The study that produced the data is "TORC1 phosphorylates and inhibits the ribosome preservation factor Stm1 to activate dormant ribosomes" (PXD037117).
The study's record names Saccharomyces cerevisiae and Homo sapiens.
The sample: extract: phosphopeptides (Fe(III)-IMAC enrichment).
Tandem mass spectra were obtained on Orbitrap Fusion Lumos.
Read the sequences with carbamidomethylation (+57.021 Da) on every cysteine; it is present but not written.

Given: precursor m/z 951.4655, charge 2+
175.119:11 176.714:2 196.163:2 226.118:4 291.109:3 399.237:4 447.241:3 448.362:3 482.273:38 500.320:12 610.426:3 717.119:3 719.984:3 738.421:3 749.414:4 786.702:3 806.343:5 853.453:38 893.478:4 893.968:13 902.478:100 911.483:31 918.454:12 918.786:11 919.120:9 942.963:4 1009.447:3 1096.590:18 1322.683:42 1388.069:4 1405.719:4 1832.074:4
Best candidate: no confident match
Measured neutral mass: 1900.916 Da